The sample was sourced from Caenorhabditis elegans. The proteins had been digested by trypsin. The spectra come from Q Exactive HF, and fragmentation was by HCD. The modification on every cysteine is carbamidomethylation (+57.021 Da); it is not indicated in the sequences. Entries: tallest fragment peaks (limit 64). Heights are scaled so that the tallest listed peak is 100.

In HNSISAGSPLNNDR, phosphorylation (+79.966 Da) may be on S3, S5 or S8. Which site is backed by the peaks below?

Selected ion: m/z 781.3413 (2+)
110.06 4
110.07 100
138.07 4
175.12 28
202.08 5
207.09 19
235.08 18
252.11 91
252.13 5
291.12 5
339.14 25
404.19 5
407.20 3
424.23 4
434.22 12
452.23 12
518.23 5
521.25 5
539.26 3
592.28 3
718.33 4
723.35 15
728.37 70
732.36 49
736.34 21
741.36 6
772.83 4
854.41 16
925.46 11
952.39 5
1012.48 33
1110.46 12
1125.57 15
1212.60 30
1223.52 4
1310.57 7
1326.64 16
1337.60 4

Compatible with b(5) at 539.26 and y(8) at 952.39: S8. Not compatible: S5. b(3) at 339.14, b(4) at 452.23 and y(10) at 1110.46 can be matched with the modification on S8, but not with it on S3. HNSISAGS[Phospho]PLNNDR, modified at S8.

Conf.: confident, 99%
Peak labels:
imm(H): 110.07
b(2): 252.11
y(6): 728.37
parent-H3PO4²⁺: 732.36
y(10)-H3PO4: 1012.48
y(12)-H3PO4: 1212.60
y(1): 175.12
b(3): 339.14
b(8)-H3PO4: 736.34
b(2)-NH3: 235.08
y(13)-H3PO4: 1326.64
y(8)-H3PO4: 854.41
y(11)-H3PO4: 1125.57
y(10): 1110.46
b(4)-H2O: 434.22
b(4): 452.23
y(12): 1310.57
b(5)-H2O: 521.25
NS internal: 202.08
y(4): 518.23
y(3): 404.19
y(8): 952.39
parent-NH3²⁺: 772.83
a(4): 424.23
b(5): 539.26
b(6)-H2O: 592.28